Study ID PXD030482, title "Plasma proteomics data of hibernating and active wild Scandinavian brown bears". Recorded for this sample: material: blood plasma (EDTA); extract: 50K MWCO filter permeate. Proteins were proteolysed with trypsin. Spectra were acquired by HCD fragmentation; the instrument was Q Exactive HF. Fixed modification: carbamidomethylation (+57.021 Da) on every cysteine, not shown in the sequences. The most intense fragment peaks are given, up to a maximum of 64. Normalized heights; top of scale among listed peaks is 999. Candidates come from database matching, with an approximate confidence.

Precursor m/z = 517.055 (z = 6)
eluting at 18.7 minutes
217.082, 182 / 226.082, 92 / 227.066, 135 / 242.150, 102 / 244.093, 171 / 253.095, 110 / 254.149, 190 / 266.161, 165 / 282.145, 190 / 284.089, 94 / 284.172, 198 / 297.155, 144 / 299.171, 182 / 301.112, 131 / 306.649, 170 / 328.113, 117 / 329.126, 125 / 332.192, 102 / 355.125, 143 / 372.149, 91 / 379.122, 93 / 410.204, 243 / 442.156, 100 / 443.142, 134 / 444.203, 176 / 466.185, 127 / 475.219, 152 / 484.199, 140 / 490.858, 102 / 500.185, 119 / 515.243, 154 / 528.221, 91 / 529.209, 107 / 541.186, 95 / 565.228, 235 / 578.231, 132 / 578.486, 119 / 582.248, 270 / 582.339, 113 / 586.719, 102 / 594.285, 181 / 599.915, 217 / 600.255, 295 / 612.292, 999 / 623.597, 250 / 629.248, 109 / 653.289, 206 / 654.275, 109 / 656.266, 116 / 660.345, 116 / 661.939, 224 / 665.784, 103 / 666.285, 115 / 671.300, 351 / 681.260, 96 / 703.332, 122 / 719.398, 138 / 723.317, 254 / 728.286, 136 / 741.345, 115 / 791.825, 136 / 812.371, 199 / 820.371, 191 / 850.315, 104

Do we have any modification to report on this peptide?
No, none to report.

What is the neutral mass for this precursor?
Neutral mass: 3096.286 Da; formula: (m/z − 1.00728) × 6.

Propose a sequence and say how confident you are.
1) EGLQGDAVQDTDASQHDHEDHAEPACHK (very high)

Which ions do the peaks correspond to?
284.172 = y2+ | 444.203 = y3+ | 515.243 = y4+ | 612.292 = y5+ | 306.649 = y5++ | 812.371 = y7+ | 475.219 = y8++ | 665.784 = y11++ | 791.825 = y13++ | 528.221 = y13+++ | 599.915 = y15+++ | 623.597 = y16+++ | 661.939 = y17+++ | 671.300 = b7+ | 266.161 = y2-H2O+ | 282.145 = b3-H2O+ | 410.204 = b4-H2O+ | 582.248 = b6-H2O+ | 653.289 = b7-H2O+ | 654.275 = b7-NH3+ | 217.082 = int DT | 242.150 = int LQ | 244.093 = int QD | 253.095 = int HD | 299.171 = int GLQ | 329.126 = int PAC | 372.149 = int QGDA | 466.185 = int PACH | 600.255 = y15+++ 13C | 666.285 = y11++ 13C